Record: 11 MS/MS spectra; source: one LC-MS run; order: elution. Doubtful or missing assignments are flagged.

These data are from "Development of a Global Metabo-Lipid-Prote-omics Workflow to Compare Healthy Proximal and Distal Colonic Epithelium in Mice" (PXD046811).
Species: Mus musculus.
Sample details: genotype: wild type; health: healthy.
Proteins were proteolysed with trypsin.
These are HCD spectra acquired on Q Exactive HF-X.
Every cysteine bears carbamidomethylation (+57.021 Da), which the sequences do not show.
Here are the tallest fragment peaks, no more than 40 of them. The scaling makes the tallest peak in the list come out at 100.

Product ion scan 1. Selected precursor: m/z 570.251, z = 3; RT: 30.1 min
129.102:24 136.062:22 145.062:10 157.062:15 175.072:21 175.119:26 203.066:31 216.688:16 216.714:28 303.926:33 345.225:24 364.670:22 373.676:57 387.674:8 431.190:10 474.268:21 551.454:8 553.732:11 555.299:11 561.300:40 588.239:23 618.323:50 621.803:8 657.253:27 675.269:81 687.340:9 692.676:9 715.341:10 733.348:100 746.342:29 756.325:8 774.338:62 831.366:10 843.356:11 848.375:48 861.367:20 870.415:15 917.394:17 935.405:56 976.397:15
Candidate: DSGRGDSVSDN(+0.98)GSEAVR (prob. 99%)
Molecular formula: C64H105N23O32
Intensity explained: 72%
Identified fragments: [(145.062, "internal SG"), (175.072, "a2"), (175.119, "y1"), (203.066, "b2"), (345.225, "y3"), (387.674, "b8^2"), (431.190, "b9^2"), (474.268, "y4"), (561.300, "y5"), (588.239, "b6"), (618.323, "y6"), (657.253, "b7-H2O"), (675.269, "b7"), (715.341, "y7-H2O"), (733.348, "y7"), (746.342, "a8"), (756.325, "b8-H2O"), (774.338, "b8"), (843.356, "b9-H2O"), (848.375, "y8"), (861.367, "b9"), (917.394, "y9-H2O"), (935.405, "y9"), (976.397, "b10")]

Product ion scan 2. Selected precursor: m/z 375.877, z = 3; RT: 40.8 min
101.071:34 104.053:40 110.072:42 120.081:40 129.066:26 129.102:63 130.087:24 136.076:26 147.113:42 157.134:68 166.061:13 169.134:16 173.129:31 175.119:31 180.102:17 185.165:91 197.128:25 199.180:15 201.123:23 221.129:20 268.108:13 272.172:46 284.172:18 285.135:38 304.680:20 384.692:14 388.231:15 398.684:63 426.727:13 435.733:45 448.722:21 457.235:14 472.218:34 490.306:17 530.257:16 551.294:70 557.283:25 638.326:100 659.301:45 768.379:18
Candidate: (+43.01)-VIGAGKSWHK (prob. 35%)
Identified fragments: [(110.072, "Imm-H"), (129.102, "y1-H2O"), (130.087, "y1-NH3"), (147.113, "y1"), (284.172, "y2"), (426.727, "y8-H2O^2"), (435.733, "y8^2"), (557.283, "y4")]

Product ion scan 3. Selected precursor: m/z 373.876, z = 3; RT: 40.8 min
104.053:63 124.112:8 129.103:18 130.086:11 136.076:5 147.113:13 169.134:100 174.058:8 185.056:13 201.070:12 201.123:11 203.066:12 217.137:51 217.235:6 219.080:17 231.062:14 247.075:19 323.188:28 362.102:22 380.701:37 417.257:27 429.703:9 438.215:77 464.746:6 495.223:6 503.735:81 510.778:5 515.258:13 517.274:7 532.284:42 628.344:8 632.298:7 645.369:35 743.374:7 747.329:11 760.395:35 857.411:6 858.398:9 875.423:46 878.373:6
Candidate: KTQIDDRNK isolated at M+2 (prob. 60%); KTQDIDRNK isolated at M+2 (prob. 20%); VLDIFRDNK (prob. 10%)
Identified fragments, taking the likeliest candidate: [(129.103, "y1-H2O"), (130.086, "y1-NH3"), (147.113, "y1"), (380.701, "y6^2"), (417.257, "y3"), (515.258, "y4-NH3"), (532.284, "y4"), (743.374, "y6-NH3"), (760.395, "y6")]

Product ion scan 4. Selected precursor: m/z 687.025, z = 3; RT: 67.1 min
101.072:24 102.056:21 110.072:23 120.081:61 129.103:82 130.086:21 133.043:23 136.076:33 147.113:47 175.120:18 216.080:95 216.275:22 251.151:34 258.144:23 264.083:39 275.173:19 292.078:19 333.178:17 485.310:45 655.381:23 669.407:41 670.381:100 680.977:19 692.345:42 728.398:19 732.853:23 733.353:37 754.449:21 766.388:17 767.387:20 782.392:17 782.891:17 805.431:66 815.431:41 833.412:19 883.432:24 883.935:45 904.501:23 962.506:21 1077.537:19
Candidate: LHQKEEQFNVLSSELEK isolated at M+1 (prob. 90%)
Molecular formula: C90H144N24O31
Intensity explained: 35%
Identified fragments: [(101.072, "Imm-Q"), (102.056, "Imm-E"), (110.072, "Imm-H"), (120.081, "Imm-F"), (129.103, "y1-H2O"), (130.086, "y1-NH3"), (147.113, "y1"), (251.151, "b2"), (258.144, "y2-H2O"), (692.345, "y6"), (805.431, "y7"), (904.501, "y8")]

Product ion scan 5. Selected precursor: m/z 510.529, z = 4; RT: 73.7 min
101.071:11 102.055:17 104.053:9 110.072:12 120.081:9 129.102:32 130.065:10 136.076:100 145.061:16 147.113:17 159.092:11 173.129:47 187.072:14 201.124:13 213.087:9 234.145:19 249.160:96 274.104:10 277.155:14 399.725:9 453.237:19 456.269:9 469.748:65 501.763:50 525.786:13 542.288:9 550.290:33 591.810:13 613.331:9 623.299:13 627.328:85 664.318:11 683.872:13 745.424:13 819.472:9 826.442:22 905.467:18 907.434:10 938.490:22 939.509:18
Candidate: KIHFNWLPPPGKPMGYR isolated at M+1 (prob. 90%)
Molecular formula: C98H144N26O20S
Intensity explained: 32%
Identified fragments: [(104.053, "Imm-M"), (110.072, "Imm-H"), (120.081, "Imm-F"), (136.076, "Imm-Y"), (159.092, "Imm-W"), (453.237, "y8^2"), (501.763, "y9^2"), (550.290, "y10^2"), (623.299, "y5"), (826.442, "b6"), (905.467, "y8")]

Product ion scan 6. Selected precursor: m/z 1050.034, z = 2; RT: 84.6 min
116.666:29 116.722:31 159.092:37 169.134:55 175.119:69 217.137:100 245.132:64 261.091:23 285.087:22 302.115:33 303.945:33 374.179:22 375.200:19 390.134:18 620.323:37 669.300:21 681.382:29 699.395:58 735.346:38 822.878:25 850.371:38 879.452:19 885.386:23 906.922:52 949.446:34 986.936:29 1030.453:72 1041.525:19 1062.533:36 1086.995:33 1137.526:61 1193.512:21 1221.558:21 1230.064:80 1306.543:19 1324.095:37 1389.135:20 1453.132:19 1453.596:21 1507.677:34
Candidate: LVEW(+3.99)IVVQCGPDVGRPDR (prob. 35%)
Identified fragments: [(159.092, "Imm-W"), (175.119, "y1"), (681.382, "y6-H2O"), (699.395, "y6"), (879.452, "y15^2"), (1041.525, "parent-NH3^2")]

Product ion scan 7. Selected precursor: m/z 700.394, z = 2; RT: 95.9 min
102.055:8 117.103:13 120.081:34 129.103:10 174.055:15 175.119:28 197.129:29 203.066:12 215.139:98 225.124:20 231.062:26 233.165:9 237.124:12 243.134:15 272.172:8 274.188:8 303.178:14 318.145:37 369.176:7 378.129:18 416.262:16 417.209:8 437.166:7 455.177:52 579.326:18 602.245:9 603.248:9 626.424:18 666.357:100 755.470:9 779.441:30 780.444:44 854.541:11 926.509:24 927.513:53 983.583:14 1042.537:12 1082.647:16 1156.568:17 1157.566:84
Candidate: VW(+31.99)VEVEPVGLLK (prob. 40%)
Identified fragments: [(102.055, "Imm-E"), (129.103, "y1-H2O"), (318.145, "b2"), (417.209, "b3"), (626.424, "y6"), (755.470, "y7"), (854.541, "y8"), (983.583, "y9"), (1082.647, "y10")]

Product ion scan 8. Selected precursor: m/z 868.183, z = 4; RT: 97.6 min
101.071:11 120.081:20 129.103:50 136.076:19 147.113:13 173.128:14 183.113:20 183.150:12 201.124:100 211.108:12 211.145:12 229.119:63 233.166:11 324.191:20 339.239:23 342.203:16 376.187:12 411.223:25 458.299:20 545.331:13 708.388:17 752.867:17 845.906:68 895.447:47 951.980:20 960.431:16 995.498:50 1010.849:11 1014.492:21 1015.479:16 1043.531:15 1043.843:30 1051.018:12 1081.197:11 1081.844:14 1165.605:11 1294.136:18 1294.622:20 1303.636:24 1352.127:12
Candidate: EVLSPLKPAS(+79.97)SYQSLVWSDHSQELYSPTLK (prob. 30%); EVLSPLKPASS(+79.97)YQSLVWSDHSQELYSPTLK (prob. 30%); EVLSPLKPASSY(+79.97)QSLVWSDHSQELYSPTLK (prob. 10%); EVLS(+79.97)PLKPASSYQSLVWSDHSQELYSPTLK (prob. 10%)
The peaks do not settle the modification site.
Identified fragments, taking the likeliest candidate: [(101.071, "Imm-Q"), (129.103, "y1-H2O"), (136.076, "Imm-Y"), (147.113, "y1"), (183.150, "internal PL-CO"), (201.124, "a2"), (211.108, "b2-H2O"), (211.145, "internal PL"), (229.119, "b2"), (324.191, "b3-H2O"), (339.239, "internal PLK"), (342.203, "b3"), (411.223, "b4-H2O"), (458.299, "y4"), (545.331, "y5"), (708.388, "y6"), (752.867, "y13^2"), (845.906, "y14^2"), (895.447, "y15^2"), (951.980, "y16^2"), (995.498, "y17^2"), (1014.492, "y26^3"), (1051.018, "y18-NH3^2"), (1081.197, "y28^3"), (1165.605, "y10"), (1352.127, "y23^2")]

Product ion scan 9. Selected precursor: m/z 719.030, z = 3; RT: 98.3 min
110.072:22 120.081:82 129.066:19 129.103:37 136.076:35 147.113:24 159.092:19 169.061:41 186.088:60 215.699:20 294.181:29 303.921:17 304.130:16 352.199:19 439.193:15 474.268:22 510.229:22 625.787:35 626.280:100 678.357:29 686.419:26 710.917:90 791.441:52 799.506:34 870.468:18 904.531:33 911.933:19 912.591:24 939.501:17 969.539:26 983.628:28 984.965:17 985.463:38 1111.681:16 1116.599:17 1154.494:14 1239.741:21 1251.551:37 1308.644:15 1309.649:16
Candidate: THLPTQLLPPSFWTN(+0.98)NCK (prob. 55%); THLPTQLLPPSFWTNN(+0.98)CK (prob. 25%)
The peaks do not settle the modification site.
Identified fragments, taking the likeliest candidate: [(110.072, "Imm-H"), (120.081, "Imm-F"), (129.103, "y1-H2O"), (147.113, "y1"), (159.092, "Imm-W"), (352.199, "b3"), (626.280, "y10^2"), (678.357, "b6"), (791.441, "b7"), (904.531, "b8"), (1154.494, "y9"), (1251.551, "y10")]

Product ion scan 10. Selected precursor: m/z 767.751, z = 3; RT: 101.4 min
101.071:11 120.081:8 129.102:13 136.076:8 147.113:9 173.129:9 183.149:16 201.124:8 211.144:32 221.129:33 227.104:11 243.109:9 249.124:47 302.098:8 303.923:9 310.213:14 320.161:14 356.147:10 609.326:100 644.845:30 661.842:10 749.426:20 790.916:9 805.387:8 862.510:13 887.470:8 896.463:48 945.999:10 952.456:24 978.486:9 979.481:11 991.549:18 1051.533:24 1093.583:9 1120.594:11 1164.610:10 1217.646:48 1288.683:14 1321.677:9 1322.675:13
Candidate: VTPIVPNPASLTHSLAAICSPR (prob. 60%)
Identified fragments: [(173.129, "a2"), (201.124, "b2"), (790.916, "y15^2"), (887.470, "y8"), (896.463, "y17^2"), (945.999, "y18^2")]

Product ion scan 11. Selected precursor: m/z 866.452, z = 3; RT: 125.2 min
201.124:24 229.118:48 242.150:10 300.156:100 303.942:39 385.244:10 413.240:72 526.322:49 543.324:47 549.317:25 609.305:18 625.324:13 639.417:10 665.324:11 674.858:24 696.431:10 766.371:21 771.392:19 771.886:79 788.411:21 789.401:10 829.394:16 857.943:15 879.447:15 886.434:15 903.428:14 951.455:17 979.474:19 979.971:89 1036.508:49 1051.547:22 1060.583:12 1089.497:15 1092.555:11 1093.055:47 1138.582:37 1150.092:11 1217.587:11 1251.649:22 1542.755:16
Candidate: DLAILLGMLDPVEKDAN(+0.98)NMPVTAR (prob. 90%); DLAILLGMLDPVEKDANN(+0.98)MPVTAR (prob. 5%)
The peaks do not settle the modification site.
Molecular formula: C112H189N29O37S2
Intensity explained: 70%
Identified fragments, taking the likeliest candidate: [(201.124, "a2"), (229.118, "b2"), (300.156, "b3"), (385.244, "a4"), (413.240, "b4"), (526.322, "b5"), (543.324, "y5"), (609.305, "y11^2"), (639.417, "b6"), (696.431, "b7"), (771.392, "y7-NH3"), (771.886, "y14^2"), (788.411, "y7"), (829.394, "y15^2"), (903.428, "y8"), (951.455, "y17^2"), (979.971, "y18^2"), (1036.508, "y19^2"), (1089.497, "y10"), (1093.055, "y20^2"), (1217.587, "y11"), (1542.755, "y14")]